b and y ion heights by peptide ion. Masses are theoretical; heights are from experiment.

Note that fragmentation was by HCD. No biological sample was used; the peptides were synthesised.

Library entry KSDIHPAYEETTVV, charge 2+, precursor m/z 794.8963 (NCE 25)
217.155|12 [y2]
318.202|2 [y3]
331.161|7 [b3]
419.250|2 [y4]
444.245|5 [b4]
521.254|3 [b9(2+)]
548.293|1 [y5]
581.304|43 [b5]
585.775|11 [b10(2+)]
636.299|16 [b11(2+)]
677.335|7 [y6]
686.823|65 [b12(2+)]
687.333|33 [y12(2+)]
736.357|100 [b13(2+)]
749.394|5 [b7]
912.457|7 [b8]
1008.488|12 [y9]
1041.500|7 [b9]
1145.547|3 [y10]
1170.543|8 [b10]
1258.631|3 [y11]
1271.590|7 [b11]
1372.638|10 [b12]
1373.658|4 [y12]
1460.690|1 [y13]

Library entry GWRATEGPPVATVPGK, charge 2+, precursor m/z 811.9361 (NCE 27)
147.113|6 [y1]
204.134|7 [y2]
301.187|100 [y3]
400.209|2 [b3]
400.255|6 [y4]
428.209|3 [b8(2+)]
476.735|5 [b9(2+)]
501.303|3 [y5]
526.270|7 [b10(2+)]
561.788|5 [b11(2+)]
572.340|3 [y6]
612.312|7 [b12(2+)]
701.337|6 [b6]
758.358|3 [b7]
855.411|1 [b8]
922.536|2 [y10]
1051.532|4 [b10]
1122.569|4 [b11]
1223.617|6 [b12]
1322.685|47 [b13]

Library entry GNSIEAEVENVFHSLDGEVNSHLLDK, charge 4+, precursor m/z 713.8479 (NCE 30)
147.113|24 [y1]
172.072|57 [b2]
259.104|76 [b3]
262.140|10 [y2]
372.188|7 [b4]
375.224|14 [y3]
413.725|11 [y7(2+)]
463.259|12 [y8(2+)]
488.308|10 [y4]
556.291|10 [y10(2+)]
613.804|10 [y11(2+)]
625.367|12 [y5]
685.004|15 [y18(3+)]
718.027|47 [y19(3+)]
761.041|14 [y20(3+)]
782.392|45 [y14(2+)]
784.720|27 [y21(3+)]
826.442|60 [y7]
827.735|43 [y22(3+)]
855.926|57 [y15(2+)]
905.460|10 [y16(2+)]
925.510|25 [y8]
962.482|56 [y17(2+)]
1027.003|100 [y18(2+)]
1076.537|66 [y19(2+)]
1141.058|32 [y20(2+)]
1176.577|31 [y21(2+)]
1226.601|9 [y11]
1241.098|31 [y22(2+)]

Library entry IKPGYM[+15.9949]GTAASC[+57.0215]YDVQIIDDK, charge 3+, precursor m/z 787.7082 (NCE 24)
147.113|11 [y1]
242.186|70 [b2]
262.140|37 [y2]
366.200|3 [y6(2+)]
377.167|77 [y3]
415.735|4 [y7(2+)]
468.236|4 [b9(2+)]
473.248|3 [y8(2+)]
490.251|69 [y4]
503.755|7 [b10(2+)]
547.271|7 [b11(2+)]
554.780|14 [y9(2+)]
603.335|51 [y5]
627.286|11 [b12(2+)]
634.795|23 [y10(2+)]
678.311|20 [y11(2+)]
706.359|3 [b6]
708.818|5 [b13(2+)]
713.830|6 [y12(2+)]
731.393|70 [y6]
749.348|2 [y13(2+)]
766.331|58 [b14(2+)]
815.866|14 [b15(2+)]
830.462|48 [y7]
864.428|7 [b8]
879.895|22 [b16(2+)]
901.900|2 [y16(2+)]
935.466|20 [b9]
936.437|21 [b17(2+)]
945.489|100 [y8]
992.979|5 [b18(2+)]
1006.503|39 [b10]
1050.492|4 [b19(2+)]
1060.469|97 [y19(2+)]
1093.535|21 [b11]
1108.006|2 [b20(2+)]
1108.552|84 [y9]
1124.517|2 [y20(2+)]
1253.565|14 [b12]
1268.583|28 [y10]
1355.615|21 [y11]
1416.629|2 [b13]
1426.652|4 [y12]
1497.689|3 [y13]
1531.656|4 [b14]
1630.724|5 [b15]

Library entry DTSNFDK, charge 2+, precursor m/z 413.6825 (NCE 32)
147.113|41 [y1]
217.082|21 [b2]
262.140|56 [y2]
409.208|47 [y3]
523.251|31 [y4]
610.283|100 [y5]
711.331|5 [y6]

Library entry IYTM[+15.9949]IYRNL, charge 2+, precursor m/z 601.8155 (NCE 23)
246.145|7 [y2]
277.155|37 [b2]
378.202|11 [b3]
402.246|15 [y3]
413.218|2 [y6(2+)]
463.742|54 [y7(2+)]
479.247|6 [b7(2+)]
525.238|10 [b4]
536.268|23 [b8(2+)]
545.273|22 [y8(2+)]
565.309|40 [y4]
638.322|9 [b5]
678.393|29 [y5]
801.385|5 [b6]
825.429|27 [y6]
926.476|100 [y7]
957.486|11 [b7]
1071.529|6 [b8]
1089.540|22 [y8]

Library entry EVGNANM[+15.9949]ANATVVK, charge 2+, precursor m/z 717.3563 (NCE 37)
147.113|89 [y1]
229.118|20 [b2]
246.181|100 [y2]
345.250|34 [y3]
446.297|44 [y4]
517.334|39 [y5]
631.377|34 [y6]
702.414|38 [y7]
849.450|18 [y8]
963.493|14 [y9]
1034.530|6 [y10]
1205.594|5 [y12]

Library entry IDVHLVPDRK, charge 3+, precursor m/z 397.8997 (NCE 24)
152.111|3 [y2(2+)]
229.118|5 [b2]
258.150|14 [y4(2+)]
289.668|7 [b5(2+)]
303.214|5 [y2]
339.203|2 [b6(2+)]
387.729|9 [b7(2+)]
418.241|4 [y3]
432.756|23 [y7(2+)]
465.246|22 [b4]
482.290|22 [y8(2+)]
515.294|72 [y4]
539.804|100 [y9(2+)]
578.330|17 [b5]
614.362|15 [y5]
677.398|4 [b6]
727.446|14 [y6]

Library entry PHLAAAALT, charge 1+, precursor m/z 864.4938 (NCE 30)
235.119|100 [b2]
348.203|27 [b3]
419.240|36 [b4]
490.277|50 [b5]
561.314|66 [b6]
632.352|90 [b7]
745.436|43 [b8]
767.441|5 [y8]

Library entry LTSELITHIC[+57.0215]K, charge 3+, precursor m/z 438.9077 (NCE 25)
147.113|15 [y1]
215.139|39 [b2]
279.147|1 [y4(2+)]
307.143|11 [y2]
329.671|2 [y5(2+)]
386.213|4 [y6(2+)]
420.228|6 [y3]
431.214|5 [b4]
442.755|18 [y7(2+)]
507.276|8 [y8(2+)]
550.792|100 [y9(2+)]
557.286|11 [y4]
601.316|58 [y10(2+)]
658.334|36 [y5]
771.418|24 [y6]
884.502|16 [y7]
895.488|2 [b8]
1013.545|5 [y8]

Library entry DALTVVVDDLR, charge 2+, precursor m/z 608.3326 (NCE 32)
175.119|8 [y1]
187.071|34 [b2]
288.203|58 [y2]
300.155|22 [b3]
401.203|20 [b4]
403.230|14 [y3]
500.271|4 [b5]
518.257|14 [y4]
599.340|6 [b6]
617.325|44 [y5]
716.394|100 [y6]
815.462|58 [y7]
916.510|65 [y8]
1029.594|5 [y9]

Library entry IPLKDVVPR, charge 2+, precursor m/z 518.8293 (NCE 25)
211.144|10 [b2]
272.172|3 [y2]
324.228|4 [b3]
357.219|4 [y6(2+)]
371.240|2 [y3]
413.761|7 [y7(2+)]
452.323|4 [b4]
462.287|100 [y8(2+)]
470.309|7 [y4]
567.350|3 [b5]
585.336|16 [y5]
713.430|12 [y6]
765.487|3 [b7]
826.515|12 [y7]
923.567|5 [y8]

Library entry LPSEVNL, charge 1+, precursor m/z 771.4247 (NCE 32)
211.144|21 [b2]
246.145|15 [y2]
298.176|23 [b3]
427.219|100 [b4]
526.287|59 [b5]
640.330|36 [b6]
658.341|54 [y6]